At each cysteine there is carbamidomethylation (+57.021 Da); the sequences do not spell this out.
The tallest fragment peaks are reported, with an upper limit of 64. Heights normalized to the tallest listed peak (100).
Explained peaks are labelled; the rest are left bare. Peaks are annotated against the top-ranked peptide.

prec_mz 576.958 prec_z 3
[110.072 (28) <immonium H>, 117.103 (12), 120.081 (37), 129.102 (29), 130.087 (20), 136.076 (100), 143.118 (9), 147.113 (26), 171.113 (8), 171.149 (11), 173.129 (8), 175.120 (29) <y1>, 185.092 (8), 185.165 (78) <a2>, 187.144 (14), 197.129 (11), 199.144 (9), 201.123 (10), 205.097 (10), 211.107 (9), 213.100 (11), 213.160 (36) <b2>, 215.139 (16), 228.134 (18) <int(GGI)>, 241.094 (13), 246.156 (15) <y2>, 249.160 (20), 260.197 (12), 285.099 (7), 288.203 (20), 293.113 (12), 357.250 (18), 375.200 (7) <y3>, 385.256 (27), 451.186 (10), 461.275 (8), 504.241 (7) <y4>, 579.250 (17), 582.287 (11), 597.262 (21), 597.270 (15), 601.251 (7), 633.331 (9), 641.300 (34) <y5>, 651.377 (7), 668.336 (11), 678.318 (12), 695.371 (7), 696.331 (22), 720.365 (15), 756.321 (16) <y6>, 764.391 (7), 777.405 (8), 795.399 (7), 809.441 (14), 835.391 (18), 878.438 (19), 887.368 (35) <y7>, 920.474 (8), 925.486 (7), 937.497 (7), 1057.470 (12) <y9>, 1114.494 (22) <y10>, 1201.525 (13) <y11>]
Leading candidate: LVLTTSGGIMDHEEAR
Probability correct: 0.99
Formula: C72H121N21O26S
Matched intensity: 32%
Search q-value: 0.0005
Species: Spodoptera frugiperda
Precursor neutral mass: 1727.852 Da
Order taken from the database: L1-V2, L3-T5, G8-I9

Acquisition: The study's record names Spodoptera frugiperda and Trichoplusia ni. Recorded for this sample: strain: Sf21; material: cells; extract: tryptic peptides, high pH reversed-phase prefractionated; method: MaxQuant Andromeda peak list, HCD FTMS. Peptides were produced with trypsin as the protease. Fragment peaks have been charge-reduced to 1+ wherever their charge could be determined.